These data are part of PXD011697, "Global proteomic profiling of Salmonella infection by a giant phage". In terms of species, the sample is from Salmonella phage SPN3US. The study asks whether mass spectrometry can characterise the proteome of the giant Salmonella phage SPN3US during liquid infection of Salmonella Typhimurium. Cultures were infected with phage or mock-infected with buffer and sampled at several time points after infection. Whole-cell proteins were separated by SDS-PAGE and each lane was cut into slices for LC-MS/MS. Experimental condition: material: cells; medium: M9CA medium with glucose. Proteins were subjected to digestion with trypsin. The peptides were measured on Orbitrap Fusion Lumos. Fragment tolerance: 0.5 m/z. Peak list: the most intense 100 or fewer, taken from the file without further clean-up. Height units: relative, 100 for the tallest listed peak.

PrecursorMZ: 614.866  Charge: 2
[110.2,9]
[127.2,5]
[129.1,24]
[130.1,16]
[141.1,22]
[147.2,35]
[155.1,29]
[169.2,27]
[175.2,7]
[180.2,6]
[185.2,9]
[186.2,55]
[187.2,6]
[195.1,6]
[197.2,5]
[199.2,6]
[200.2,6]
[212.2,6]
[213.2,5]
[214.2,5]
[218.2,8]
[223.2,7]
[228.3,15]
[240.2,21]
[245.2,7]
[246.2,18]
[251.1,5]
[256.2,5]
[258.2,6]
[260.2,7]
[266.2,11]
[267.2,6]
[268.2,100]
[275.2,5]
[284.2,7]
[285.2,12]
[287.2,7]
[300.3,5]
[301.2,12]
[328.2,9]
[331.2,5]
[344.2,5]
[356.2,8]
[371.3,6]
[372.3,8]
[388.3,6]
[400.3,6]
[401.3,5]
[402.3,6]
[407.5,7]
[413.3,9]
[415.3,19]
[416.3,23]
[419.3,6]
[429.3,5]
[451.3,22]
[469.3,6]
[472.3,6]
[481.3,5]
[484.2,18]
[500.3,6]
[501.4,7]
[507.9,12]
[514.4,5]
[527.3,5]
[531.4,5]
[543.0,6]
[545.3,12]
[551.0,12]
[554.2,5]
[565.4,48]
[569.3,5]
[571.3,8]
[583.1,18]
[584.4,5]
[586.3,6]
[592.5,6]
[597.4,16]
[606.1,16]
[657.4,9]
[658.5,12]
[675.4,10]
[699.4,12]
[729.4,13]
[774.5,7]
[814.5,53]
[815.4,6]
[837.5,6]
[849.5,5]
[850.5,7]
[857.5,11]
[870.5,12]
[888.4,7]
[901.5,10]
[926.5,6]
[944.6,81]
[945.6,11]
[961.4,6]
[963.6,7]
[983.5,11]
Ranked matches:
  VK[+57.0215]SQAIEGLVK (90%)
Formula: C54H97N15O17
Explained intensity: 40%
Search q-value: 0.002
Measured neutral mass: 1227.717 Da
Stretches of unproven order: none
Matched peaks: b_2-NH3 268.2 | y_9 944.6 | y_10²⁺ 565.4 | y_1 147.2 | y_1-H2O 129.1 | y_4 416.3 | y_2 246.2 | prec-H2O²⁺ 606.1 | y_2-H2O 228.3 | y_7 729.4 | y_5 545.3 | y_6 658.5 | b_8 870.5 | b_2 285.2 | y_8 857.5 | b_9 983.5 | y_9 13C 945.6 | b_5 571.3 | b_3 372.3 | a_4 472.3 | b_4 500.3 | y_9-H2O 926.5 | b_5-NH3 554.2 | y_5-H2O 527.3 | a_3 344.2